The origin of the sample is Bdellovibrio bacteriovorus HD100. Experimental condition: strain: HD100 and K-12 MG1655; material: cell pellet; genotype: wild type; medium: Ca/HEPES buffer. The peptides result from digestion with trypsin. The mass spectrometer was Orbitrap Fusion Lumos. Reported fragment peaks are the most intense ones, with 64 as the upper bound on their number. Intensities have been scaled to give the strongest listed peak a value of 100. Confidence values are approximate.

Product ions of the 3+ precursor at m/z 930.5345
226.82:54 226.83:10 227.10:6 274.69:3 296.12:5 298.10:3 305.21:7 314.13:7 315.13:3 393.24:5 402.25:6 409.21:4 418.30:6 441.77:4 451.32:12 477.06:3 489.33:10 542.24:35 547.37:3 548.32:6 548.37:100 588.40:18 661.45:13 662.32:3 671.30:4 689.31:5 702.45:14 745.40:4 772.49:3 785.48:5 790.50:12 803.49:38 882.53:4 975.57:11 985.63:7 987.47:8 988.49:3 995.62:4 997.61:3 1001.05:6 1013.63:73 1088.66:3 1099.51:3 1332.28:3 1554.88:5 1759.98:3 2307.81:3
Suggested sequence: [+304.2071]-LAVNTPIPESLDFLNAELPK[+304.2071], 99%
Mods: a TMTpro tag on the N-terminus and a TMTpro tag on K20; Molecular formula: C116[13C]14H211N25[15N]4O37; Precursor mass error: -2.0 ppm; Matched intensity: 75%; Bonds covered: 13 of 19; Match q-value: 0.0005; Species: Bdellovibrio bacteriovorus; Observed mass: 2788.582 Da; Residues whose order the peaks leave open: P6-I7, P8-D12, N15-A16
Fragment annotation:
- 548.37: y2
- 1013.63: b7
- 803.49: b5
- 542.24: internal PESLD
- 588.40: b3
- 702.45: b4
- 661.45: y3
- 790.50: y4
- 451.32: y1
- 975.57: y6
- 489.33: b2
- 314.13: internal PES
- 305.21: tag ion
- 985.63: a7
- 418.30: b1
- 227.10: internal PE
- 296.12: internal PES-H2O
- 689.31: internal PESLDF
- 785.48: b5-H2O
- 1554.88: b12
- 882.53: b6-H2O
- 995.62: b7-H2O
- 315.13: internal NAE
- 772.49: y4-H2O
- 274.69: y2++
- 1088.66: y7